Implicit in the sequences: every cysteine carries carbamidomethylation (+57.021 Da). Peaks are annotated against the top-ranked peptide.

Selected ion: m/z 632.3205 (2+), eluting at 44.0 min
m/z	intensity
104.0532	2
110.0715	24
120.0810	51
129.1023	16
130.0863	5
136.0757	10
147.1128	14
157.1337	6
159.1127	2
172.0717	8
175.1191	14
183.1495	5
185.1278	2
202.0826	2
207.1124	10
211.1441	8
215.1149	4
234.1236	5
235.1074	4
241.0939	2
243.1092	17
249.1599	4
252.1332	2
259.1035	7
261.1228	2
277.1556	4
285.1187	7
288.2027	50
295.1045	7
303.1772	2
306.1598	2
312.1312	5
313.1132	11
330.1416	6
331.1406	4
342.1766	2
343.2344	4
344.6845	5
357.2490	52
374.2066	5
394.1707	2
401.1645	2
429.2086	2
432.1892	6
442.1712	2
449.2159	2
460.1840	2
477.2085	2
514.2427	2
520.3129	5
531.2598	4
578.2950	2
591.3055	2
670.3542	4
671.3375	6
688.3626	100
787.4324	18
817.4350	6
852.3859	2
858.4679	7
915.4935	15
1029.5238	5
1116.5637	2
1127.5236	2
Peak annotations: imm. F = 120.0810; int. NG = 172.0717; y1 = 175.1191; int. SN = 202.0826; a2 = 207.1124; b2 = 235.1074; int. SNG-H2O = 241.0939; int. NGA = 243.1092; int. SNG = 259.1035; y2 = 288.2027; int. SNGA = 330.1416; b3-H2O = 331.1406; int. NGAV = 342.1766; y6 2+ = 344.6845; int. PTSD = 401.1645; a5 = 449.2159; b5-NH3 = 460.1840; b5 = 477.2085; y5 = 591.3055; y6-H2O = 670.3542; y6-NH3 = 671.3375; y6 = 688.3626; y7 = 787.4324; y8 = 858.4679; y9 = 915.4935; y10 = 1029.5238; y11 = 1116.5637
Suggested sequence: FSNGAVPTSDLR
Probability: 99%
Modifications: none
Elemental formula: C54H86N16O19
Calculated monoisotopic mass: 1262.6255 Da
Mass error: +0.7 ppm
Intensity explained: 59%
Protein match: succinate dehydrogenase (DPMN_021450, A0A9D4NM66)
Residues: 94-105

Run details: The sample comes from Dreissena polymorpha. Peptides were produced with trypsin as the protease. The measurements were made on Q Exactive HF.